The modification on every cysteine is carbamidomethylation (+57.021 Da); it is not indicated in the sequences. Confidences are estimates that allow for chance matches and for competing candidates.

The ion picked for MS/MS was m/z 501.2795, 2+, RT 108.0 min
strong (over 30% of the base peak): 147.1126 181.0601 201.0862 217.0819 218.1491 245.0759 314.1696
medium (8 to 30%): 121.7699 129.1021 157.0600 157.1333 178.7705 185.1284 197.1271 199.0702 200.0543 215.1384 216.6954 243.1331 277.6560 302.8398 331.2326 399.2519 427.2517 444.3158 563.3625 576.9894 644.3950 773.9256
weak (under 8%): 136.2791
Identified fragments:
129.1021 y_1-18
147.1126 y_1
157.1333 internal-LA-28
185.1284 internal-LA
201.0862 internal-AE
215.1384 internal-EL-28
217.0819 a_2
218.1491 y_2
243.1331 internal-EL
245.0759 b_2
314.1696 internal-ELA
331.2326 y_3
427.2517 internal-LAEL
444.3158 y_4
644.3950 y_6
Sequence: DELAELLAK
Assignment confidence: very strong
Modifications: none
Mass error: +0.4 ppm
Backbone bonds with an ion: 6 of 8
Protein's organism: Proteus mirabilis
Order not fixed by the main ion series: D1-E2, A4-E5

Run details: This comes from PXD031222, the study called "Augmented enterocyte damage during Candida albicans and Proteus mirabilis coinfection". The study's record names Candida albicans and Proteus mirabilis HI4320. Conditions of this sample: strain: HI4320; medium: KBM cell culture medium; treatment: none (unconditioned medium); time: 5 h. Proteolysis was carried out with trypsin. Mass spectrometer used: Q Exactive HF.